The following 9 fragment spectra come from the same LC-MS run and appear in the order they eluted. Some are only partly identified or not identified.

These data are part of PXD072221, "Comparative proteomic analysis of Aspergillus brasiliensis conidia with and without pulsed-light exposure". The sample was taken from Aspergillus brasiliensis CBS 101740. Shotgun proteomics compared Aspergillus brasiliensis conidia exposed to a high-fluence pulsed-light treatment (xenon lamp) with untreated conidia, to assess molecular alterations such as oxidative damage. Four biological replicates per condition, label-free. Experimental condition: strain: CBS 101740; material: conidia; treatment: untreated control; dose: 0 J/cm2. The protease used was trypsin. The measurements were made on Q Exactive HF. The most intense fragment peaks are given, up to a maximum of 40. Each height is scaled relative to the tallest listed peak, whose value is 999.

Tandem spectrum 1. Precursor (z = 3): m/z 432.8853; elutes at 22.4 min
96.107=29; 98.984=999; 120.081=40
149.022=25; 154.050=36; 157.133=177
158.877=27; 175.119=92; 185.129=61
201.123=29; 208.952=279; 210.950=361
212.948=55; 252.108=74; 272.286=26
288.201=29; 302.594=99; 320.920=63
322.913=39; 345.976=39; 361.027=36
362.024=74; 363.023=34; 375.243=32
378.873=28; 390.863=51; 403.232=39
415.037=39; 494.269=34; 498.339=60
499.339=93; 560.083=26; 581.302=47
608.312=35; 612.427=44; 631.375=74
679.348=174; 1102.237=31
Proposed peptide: no peptide assigned

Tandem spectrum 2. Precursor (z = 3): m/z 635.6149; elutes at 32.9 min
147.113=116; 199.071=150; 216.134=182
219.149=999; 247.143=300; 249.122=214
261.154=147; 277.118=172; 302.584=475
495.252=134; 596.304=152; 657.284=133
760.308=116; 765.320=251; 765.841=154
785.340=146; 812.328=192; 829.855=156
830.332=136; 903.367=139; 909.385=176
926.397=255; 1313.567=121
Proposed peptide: not identified

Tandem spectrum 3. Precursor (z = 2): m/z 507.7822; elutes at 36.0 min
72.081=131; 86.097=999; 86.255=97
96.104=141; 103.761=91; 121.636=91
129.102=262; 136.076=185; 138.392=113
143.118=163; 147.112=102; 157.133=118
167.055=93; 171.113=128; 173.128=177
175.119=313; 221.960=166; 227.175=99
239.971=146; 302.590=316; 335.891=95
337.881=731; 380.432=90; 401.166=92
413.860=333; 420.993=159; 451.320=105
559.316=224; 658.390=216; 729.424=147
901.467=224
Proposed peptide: IGDAVAEIAR
How sure: good, 95%
Assigned peaks:
m/z 72.081: Imm-V
m/z 86.097: Imm-L/I
m/z 143.118: a2
m/z 171.113: b2
m/z 175.119: y1
m/z 559.316: y5
m/z 658.390: y6
m/z 729.424: y7
m/z 901.467: y9

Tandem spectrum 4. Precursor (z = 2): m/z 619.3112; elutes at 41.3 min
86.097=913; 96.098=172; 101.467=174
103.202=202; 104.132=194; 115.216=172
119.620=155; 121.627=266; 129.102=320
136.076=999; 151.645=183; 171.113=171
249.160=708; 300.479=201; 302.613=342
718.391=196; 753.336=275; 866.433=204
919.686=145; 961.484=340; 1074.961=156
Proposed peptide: none found

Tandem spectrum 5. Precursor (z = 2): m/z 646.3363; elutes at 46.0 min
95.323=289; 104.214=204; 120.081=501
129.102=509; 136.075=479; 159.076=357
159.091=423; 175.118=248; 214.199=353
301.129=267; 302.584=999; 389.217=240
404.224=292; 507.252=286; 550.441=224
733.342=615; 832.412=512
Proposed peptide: LFQAVVDDAASR
How sure: good, 90%
Assigned peaks:
m/z 120.081: Imm-F
m/z 175.118: y1
m/z 389.217: b3
m/z 404.224: y4
m/z 507.252: y10-H2O²⁺
m/z 733.342: y7
m/z 832.412: y8

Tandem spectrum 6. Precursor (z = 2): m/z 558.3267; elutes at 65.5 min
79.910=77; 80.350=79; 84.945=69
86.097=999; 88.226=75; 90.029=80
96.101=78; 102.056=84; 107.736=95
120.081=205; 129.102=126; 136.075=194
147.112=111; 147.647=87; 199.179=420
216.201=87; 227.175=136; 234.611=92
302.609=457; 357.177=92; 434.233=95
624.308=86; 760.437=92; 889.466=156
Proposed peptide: LLELNVWTK
How sure: fair, 75%
Assigned peaks:
m/z 86.097: Imm-L/I
m/z 102.056: Imm-E
m/z 129.102: y1-H2O
m/z 147.112: y1
m/z 199.179: a2
m/z 227.175: b2
m/z 357.177: internal ELN
m/z 434.233: y3
m/z 760.437: y6
m/z 889.466: y7

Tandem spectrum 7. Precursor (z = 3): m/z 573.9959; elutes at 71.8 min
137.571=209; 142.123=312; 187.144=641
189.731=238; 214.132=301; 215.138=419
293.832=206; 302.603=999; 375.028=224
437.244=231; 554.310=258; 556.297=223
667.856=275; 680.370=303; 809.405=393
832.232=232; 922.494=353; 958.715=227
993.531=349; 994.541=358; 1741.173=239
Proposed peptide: not identified

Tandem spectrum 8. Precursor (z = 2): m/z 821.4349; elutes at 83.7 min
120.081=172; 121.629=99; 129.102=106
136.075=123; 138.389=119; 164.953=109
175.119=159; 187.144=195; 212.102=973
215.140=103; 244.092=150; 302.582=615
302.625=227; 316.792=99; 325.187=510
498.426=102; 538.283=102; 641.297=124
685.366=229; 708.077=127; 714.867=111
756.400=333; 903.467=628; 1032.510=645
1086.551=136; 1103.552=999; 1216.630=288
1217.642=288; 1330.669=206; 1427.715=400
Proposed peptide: no reliable match

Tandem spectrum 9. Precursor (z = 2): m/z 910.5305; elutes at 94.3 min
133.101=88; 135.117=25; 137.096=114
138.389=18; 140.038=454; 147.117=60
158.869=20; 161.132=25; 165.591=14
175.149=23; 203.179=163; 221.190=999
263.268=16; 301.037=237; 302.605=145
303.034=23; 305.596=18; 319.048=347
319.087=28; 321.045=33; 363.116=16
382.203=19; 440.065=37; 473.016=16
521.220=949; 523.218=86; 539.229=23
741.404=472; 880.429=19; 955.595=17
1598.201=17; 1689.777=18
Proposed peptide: no confident match